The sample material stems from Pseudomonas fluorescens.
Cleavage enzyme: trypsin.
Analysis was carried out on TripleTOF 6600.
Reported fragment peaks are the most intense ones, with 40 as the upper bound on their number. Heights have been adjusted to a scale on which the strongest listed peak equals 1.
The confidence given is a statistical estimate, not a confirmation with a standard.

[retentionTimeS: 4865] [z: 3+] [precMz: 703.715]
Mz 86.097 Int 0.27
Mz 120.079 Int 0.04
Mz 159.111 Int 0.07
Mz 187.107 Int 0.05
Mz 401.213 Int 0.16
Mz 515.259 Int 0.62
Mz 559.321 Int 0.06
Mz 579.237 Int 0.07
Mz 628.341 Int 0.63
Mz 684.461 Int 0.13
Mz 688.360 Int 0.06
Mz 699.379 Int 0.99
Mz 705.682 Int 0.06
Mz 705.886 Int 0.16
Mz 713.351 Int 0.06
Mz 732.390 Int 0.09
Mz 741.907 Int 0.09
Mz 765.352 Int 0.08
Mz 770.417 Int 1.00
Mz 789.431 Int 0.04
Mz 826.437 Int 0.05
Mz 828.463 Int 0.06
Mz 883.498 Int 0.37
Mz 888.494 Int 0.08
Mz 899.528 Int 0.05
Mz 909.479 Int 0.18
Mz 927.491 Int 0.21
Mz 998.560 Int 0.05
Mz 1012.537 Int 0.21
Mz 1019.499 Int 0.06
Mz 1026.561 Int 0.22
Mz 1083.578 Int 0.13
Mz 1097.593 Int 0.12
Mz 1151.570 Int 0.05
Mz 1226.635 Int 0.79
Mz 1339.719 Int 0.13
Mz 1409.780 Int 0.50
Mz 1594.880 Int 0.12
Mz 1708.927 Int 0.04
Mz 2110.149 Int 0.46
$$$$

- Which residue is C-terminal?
  Arginine [R].

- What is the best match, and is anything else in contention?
  VVRNDELTVAEIAALNPER, high, 99%

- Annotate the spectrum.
  86.10 → imm L/I
401.21 → y3
515.26 → y4
628.34 → y5
699.38 → y6
705.89 → b13 2+
713.35 → b6
732.39 → b14-H2O 2+
770.42 → y7
789.43 → b15-NH3 2+
826.44 → b7
883.50 → y8
909.48 → b8-H2O
927.49 → b8
998.56 → a9
1012.54 → y9
1026.56 → b9
1083.58 → y10
1097.59 → b10
1226.64 → b11
1339.72 → b12
1594.88 → b15
1708.93 → b16